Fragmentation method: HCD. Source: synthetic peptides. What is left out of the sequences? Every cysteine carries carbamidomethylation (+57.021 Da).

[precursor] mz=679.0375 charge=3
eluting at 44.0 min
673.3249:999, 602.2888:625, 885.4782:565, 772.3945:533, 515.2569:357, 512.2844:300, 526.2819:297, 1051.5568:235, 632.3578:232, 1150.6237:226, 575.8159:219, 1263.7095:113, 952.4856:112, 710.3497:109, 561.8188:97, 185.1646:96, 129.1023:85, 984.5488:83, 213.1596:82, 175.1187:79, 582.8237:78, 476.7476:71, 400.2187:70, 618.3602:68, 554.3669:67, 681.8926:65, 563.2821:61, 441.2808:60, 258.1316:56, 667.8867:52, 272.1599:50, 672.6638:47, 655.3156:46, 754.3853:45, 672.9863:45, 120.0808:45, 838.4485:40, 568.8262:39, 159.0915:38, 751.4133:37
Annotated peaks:
- 120.08: Imm-F
- 175.12: y1
- 185.16: int. VL-CO
- 213.16: int. VL
- 258.13: y4^2+
- 272.16: b3
- 400.22: b4
- 441.28: int. KNVV
- 476.75: b8^2+
- 515.26: y4
- 526.28: b9^2+
- 563.28: b5
- 575.82: b10^2+
- 602.29: y5
- 632.36: b11^2+
- 655.32: y6-H2O
- 673.32: y6
- 681.89: b12^2+
- 710.35: b6
- 754.39: y7-H2O
- 772.39: y7
- 838.45: b7
- 885.48: y8
- 952.49: b8
- 984.55: y9
- 1051.56: b9
- 1150.62: b10
- 1263.71: b11
Candidate sequences:
1. TGLQYFKNVVLVASPQDR [0.99]
Modified residues: none | Molecular formula: C92H147N25O27 | Theoretical neutral mass: 2034.0898 Da | Explained intensity: 85% | Cleavages seen: 13 of 17 | Stretches of unproven order: T1-L3, P15-D17